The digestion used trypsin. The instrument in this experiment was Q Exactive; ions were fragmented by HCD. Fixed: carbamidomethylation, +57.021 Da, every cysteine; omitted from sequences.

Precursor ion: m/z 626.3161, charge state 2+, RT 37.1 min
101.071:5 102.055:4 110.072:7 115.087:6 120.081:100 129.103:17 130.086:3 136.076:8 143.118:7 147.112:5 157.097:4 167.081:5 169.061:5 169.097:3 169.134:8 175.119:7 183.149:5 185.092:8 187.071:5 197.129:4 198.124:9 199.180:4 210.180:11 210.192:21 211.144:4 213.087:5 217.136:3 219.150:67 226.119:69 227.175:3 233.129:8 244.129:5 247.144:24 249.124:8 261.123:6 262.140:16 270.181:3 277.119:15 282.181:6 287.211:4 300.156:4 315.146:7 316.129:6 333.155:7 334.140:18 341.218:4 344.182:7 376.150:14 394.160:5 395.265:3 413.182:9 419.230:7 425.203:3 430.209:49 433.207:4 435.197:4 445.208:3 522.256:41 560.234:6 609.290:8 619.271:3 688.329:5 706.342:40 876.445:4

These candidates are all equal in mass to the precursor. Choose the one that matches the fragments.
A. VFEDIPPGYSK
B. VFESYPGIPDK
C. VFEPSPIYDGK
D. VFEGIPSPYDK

It is D, VFEGIPSPYDK.

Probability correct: 99%
Annotated peaks:
imm(F)	120.081
a2	219.150
y8-NH3²⁺	430.209
y4	522.256
y6	706.342
b2	247.144
int. FEG	334.140
y1-H2O	129.103
y2	262.140
int. FE	277.119
int. PYD	376.150
int. FE-CO	249.124
int. PY-CO	233.129
int. PS	185.092
y5	609.290
imm(Y)	136.076
int. PY	261.123
int. FEG-H2O	316.129
int. PSPYD	560.234
int. IP-CO	183.149
int. PS-H2O	167.081
y2-H2O	244.129
int. EG-H2O	169.061
y1	147.112
y6-H2O	688.329
int. EG	187.071
y8	876.445
int. EGI	300.156
int. IP	211.144
b4	433.207
int. PS-CO	157.097
imm(E)	102.055
y1-NH3	130.086
y3	425.203
int. PSPY	445.208